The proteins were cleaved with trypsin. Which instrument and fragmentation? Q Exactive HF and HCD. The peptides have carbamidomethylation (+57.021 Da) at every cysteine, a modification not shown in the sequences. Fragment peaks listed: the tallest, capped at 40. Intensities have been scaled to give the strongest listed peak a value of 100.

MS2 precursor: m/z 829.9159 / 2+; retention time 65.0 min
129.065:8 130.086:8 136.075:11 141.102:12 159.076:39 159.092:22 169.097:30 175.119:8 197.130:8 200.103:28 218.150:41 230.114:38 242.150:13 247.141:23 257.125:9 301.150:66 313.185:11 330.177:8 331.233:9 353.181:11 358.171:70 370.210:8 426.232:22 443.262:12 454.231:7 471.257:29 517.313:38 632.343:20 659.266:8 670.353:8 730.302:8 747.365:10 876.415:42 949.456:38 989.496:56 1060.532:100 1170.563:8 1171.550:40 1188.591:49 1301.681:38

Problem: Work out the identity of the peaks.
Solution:
  218.150 y2
  331.233 y3
  517.313 y4
  632.343 y5
  747.365 y6
  876.415 y7
  989.496 y8
  1060.532 y9
  1188.591 y10
  1301.681 y11
  159.076 b2
  230.114 b3
  358.171 b4
  471.257 b5
  670.353 b7
  130.086 y1-NH3
  454.231 b5-NH3
  330.177 a4
  443.262 a5
  129.065 int GA
  200.103 int AQ
  242.150 int QL
  257.125 int GAQ
  313.185 int AQL
  370.210 int QLQ
  159.092 imm W

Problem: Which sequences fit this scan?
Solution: TGAQLQAIEDDWLAK, good, 90%

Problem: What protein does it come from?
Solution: Isocitrate lyase (SMACR_04370, A0A8S8ZJP5), residues 297 to 311.